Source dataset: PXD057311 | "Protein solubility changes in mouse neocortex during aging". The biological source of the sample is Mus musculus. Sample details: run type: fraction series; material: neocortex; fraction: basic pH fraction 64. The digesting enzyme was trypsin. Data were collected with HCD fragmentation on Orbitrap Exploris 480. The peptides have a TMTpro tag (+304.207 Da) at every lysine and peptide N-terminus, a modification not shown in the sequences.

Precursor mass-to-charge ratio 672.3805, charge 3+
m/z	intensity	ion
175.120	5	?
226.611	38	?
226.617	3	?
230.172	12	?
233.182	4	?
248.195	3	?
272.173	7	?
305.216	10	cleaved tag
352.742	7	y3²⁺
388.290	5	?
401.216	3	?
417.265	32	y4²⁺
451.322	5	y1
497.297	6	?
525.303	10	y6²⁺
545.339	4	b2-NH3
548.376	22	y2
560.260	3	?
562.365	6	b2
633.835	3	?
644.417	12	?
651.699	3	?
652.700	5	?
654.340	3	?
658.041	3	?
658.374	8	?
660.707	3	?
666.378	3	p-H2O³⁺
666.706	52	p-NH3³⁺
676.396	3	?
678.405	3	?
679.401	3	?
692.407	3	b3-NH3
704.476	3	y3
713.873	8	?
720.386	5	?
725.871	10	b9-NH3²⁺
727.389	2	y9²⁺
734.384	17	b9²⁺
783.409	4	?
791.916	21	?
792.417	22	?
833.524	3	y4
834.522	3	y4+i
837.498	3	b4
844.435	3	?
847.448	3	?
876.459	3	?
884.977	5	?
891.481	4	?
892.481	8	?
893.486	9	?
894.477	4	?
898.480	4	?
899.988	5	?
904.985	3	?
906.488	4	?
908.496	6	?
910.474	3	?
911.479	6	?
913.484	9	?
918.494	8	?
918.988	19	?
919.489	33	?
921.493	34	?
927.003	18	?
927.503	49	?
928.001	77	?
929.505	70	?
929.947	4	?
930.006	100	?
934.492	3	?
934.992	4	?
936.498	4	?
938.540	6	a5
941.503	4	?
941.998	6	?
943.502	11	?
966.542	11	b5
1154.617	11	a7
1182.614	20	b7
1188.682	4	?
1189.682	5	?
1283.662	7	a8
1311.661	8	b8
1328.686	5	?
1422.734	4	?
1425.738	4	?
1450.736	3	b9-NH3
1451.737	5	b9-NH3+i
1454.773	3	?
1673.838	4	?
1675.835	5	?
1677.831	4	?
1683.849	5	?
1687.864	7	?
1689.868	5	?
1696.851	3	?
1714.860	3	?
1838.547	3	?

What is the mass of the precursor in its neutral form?
It is 2014.120 Da, since (m/z − 1.00728) × 3 gives that value.

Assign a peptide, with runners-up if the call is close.
TRFQESEERPK
Estimated probability: 99%

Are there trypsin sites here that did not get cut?
Cleavage did not occur after R2; the total is 1.

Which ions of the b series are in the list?
b2, b4, b5, b7, b8 and b9.

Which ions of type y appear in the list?
y1, y2, y3, y4, y6 and y9.